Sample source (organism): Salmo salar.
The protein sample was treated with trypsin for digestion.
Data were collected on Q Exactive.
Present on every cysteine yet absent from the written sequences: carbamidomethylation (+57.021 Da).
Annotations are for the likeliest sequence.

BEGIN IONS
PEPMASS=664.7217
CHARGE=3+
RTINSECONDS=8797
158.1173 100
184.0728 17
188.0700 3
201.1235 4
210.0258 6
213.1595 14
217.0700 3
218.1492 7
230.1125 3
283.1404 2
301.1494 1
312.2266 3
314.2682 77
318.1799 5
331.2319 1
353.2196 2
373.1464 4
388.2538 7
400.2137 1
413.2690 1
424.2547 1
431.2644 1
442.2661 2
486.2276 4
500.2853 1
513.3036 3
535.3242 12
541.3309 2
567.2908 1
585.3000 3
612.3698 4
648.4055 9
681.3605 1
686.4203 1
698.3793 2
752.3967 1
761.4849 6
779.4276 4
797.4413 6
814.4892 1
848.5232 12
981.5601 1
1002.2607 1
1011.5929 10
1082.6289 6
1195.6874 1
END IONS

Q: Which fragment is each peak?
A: 213.1595 [b(2)]; 535.3242 [y(5)]; 848.5232 [y(8)]; 1011.5929 [y(9)]; 648.4055 [y(6)]; 388.2538 [y(4)]; 218.1492 [y(2)]; 797.4413 [b(9)]; 761.4849 [y(7)]; 1082.6289 [y(10)]; 318.1799 [internal-LFG]; 612.3698 [b(7)]; 201.1235 [y(2)-NH3]; 779.4276 [b(9)-H2O]; 230.1125 [internal-TGA]; 312.2266 [b(3)]; 541.3309 [b(6)]; 413.2690 [b(4)]; 331.2319 [y(3)]; 1195.6874 [y(11)]; 981.5601 [b(11)]; 301.1494 [internal-TGAA]; 431.2644 [internal-LLFG]

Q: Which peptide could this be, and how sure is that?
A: {"VLVTGAAGQIAYSLLFGIAK": 0.99}

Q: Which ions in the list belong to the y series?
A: y2, y3, y4, y5, y6, y7, y8, y9, y10 and y11.

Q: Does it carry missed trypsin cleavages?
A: There are none.

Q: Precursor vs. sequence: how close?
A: theoretical_mz=664.7225; error=-1.1 ppm.

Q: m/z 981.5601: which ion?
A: m/z 981.5601 is b(11): the first 11 residues (VLVTGAAGQIA), charge 1+.